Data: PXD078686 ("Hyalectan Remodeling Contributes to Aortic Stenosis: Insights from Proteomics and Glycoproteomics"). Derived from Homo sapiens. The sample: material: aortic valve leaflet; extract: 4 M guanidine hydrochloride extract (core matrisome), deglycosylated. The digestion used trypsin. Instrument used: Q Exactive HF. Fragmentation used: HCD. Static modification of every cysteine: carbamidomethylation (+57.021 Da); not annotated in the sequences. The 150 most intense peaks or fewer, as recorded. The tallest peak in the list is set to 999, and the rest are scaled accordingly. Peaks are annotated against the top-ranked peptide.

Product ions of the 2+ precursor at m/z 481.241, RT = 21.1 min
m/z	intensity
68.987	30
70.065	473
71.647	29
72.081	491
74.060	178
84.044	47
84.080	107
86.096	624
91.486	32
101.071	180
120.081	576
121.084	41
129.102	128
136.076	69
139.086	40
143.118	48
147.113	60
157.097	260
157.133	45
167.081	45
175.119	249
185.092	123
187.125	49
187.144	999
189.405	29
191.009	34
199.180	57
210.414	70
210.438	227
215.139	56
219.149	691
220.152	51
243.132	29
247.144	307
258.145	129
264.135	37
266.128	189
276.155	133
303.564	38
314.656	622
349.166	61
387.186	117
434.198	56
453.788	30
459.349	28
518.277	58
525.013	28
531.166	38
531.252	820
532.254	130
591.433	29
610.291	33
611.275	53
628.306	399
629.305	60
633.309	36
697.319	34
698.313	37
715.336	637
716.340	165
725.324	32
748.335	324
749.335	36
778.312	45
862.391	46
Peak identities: Imm-P 70.065 | Imm-V 72.081 | Imm-F 120.081 | Imm-F iso1 121.084 | internal SP-CO 157.097 | internal SP-H2O 167.081 | y1 175.119 | internal SP 185.092 | a2 219.149 | a2 iso1 220.152 | b2 247.144 | y5^2 266.128 | y6^2 314.656 | y7-H2O^2 349.166 | y4 434.198 | y5 531.252 | y5 iso1 532.254 | y6-H2O 610.291 | y6-NH3 611.275 | y6 628.306 | y6 iso1 629.305 | y7-H2O 697.319 | y7-NH3 698.313 | y7 715.336 | y7 iso1 716.340
Proposed sequence: VFSPPGSDR
Confidence in the match: 0.99
PTMs: none
Formula: C42H64N12O14
Calculated monoisotopic mass: 960.4665 Da
Matched intensity: 60%
Bonds covered: 5 of 8
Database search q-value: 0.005
Protein: Collagen alpha-2(VI) chain (COL6A2, P12110)
Location: 107-115
Termini: one end was not made by the enzyme
Order not shown by the fragments: V1-F2, G6-D8